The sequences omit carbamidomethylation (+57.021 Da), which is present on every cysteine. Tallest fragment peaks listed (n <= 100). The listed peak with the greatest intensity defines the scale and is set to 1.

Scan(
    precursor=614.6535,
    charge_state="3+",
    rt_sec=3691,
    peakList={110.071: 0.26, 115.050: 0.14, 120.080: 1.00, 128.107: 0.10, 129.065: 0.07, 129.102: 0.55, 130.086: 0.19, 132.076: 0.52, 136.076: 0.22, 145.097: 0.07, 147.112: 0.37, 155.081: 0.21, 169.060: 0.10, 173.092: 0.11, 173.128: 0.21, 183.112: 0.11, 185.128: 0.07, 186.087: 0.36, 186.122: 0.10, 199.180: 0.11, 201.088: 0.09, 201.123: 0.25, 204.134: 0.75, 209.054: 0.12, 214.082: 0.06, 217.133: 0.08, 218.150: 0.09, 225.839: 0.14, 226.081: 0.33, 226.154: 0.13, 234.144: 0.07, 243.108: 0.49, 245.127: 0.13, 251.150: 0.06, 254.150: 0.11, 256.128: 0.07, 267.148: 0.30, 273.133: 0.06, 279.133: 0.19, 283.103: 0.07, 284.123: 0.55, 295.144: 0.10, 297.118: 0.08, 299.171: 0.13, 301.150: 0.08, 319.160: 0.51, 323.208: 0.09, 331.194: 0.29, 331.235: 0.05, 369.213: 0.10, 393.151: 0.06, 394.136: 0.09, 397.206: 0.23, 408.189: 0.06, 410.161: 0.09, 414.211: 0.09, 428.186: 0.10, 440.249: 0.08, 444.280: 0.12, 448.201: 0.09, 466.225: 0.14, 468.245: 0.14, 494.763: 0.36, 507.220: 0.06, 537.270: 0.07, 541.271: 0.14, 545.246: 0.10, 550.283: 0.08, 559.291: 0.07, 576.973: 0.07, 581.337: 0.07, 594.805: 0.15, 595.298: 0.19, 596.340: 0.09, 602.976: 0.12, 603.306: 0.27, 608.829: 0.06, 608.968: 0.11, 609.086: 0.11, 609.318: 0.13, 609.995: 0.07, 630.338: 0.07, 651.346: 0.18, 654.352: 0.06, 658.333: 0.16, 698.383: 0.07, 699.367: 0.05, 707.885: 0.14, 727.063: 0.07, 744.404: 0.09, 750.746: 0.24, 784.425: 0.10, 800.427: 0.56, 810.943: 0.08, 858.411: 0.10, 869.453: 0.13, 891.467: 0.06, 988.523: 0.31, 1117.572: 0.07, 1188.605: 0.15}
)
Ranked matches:
* NQGQLIAEPFYHLPSK - 0.99
Modified residues: none; Calculated monoisotopic mass: 1840.9472 Da; Cleavages seen: 13 of 15; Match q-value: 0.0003
Annotated peaks: {"immonium H": 110.071, "immonium F": 120.080, "y1-H2O": 129.102, "y1-NH3": 130.086, "immonium Y": 136.076, "y1": 147.112, "b2-NH3": 226.081, "y2": 234.144, "b2": 243.108, "b3-NH3": 283.103, "internal GQL": 299.171, "y3": 331.194, "internal PFY": 408.189, "internal YHL": 414.211, "b4": 428.186, "y4": 444.280, "y8++": 494.763, "b5": 541.271, "internal PFYH": 545.246, "y9-H2O++": 550.283, "y9++": 559.291, "y5": 581.337, "y10++": 594.805, "y11++": 651.346, "b6": 654.352, "internal PFYHL": 658.333, "y12-NH3++": 699.367, "y12++": 707.885, "y6": 744.404, "y14++": 800.427, "y7": 891.467, "y8": 988.523, "y9": 1117.572, "y10": 1188.605}

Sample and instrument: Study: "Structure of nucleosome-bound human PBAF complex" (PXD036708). Sample species: Homo sapiens. Experimental condition: strain: Expi293F; material: purified recombinant PBAF complex bound to acetylated nucleosome; treatment: DSS cross-linking with ADP-BeF3. Enzymatic digestion was performed using trypsin. Note that the data were acquired on Q Exactive with HCD fragmentation.